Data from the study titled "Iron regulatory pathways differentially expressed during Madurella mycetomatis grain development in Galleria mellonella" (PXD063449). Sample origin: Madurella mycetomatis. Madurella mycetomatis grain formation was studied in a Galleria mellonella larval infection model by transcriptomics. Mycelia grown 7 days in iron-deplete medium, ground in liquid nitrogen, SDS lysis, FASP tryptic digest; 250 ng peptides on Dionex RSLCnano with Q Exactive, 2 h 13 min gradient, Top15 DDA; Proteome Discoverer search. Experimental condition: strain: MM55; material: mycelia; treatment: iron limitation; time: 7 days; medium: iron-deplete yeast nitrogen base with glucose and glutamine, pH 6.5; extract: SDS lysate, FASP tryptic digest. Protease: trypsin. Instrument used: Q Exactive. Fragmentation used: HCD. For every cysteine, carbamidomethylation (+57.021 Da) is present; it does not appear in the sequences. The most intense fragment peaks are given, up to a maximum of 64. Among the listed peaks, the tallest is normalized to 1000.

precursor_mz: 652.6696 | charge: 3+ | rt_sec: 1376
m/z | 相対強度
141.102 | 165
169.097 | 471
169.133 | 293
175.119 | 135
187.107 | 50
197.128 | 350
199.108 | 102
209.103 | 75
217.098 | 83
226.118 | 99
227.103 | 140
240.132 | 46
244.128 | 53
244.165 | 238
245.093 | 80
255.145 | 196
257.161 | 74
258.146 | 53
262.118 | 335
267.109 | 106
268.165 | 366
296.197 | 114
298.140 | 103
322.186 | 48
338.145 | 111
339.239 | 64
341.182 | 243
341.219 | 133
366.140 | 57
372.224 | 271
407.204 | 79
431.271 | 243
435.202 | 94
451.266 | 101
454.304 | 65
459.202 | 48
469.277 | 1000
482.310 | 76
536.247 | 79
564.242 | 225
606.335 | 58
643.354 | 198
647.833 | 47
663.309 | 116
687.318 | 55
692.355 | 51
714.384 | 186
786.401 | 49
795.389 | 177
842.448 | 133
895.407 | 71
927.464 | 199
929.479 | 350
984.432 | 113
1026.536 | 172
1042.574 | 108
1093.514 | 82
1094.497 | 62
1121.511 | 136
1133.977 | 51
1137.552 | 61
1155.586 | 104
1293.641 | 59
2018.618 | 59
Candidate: APVVPEAHEVGTYHPPQK - very strong
Formula: C89H134N24O26 | Calculated monoisotopic mass: 1954.9901 Da | Error: -1.6 ppm | Backbone bonds with an ion: 9 of 17 | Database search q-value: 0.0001 | Protein: Acetyl-coenzyme A synthetase (MMYC01_200730, A0A175WGR3) | Residues: 8-25 | Organism: Madurella mycetomatis | Observed mass: 1954.987 Da | Stretches of unproven order: A1-P2, P5-H8, G11-Y13, P16-K18
Assigned peaks: a2 at 141.102 | b2 at 169.097 | y2-H2O at 257.161 | y2-NH3 at 258.146 | b3 at 268.165 | int. PVV at 296.197 | int. PEA at 298.140 | int. EAH at 338.145 | y3 at 372.224 | int. PEAH at 435.202 | y4-H2O at 451.266 | int. GTYH at 459.202 | y4 at 469.277 | int. PEAHE at 564.242 | y5 at 606.335 | int. PEAHEV at 663.309 | y14++ at 795.389 | y8 at 927.464 | y9 at 1026.536 | y10 at 1155.586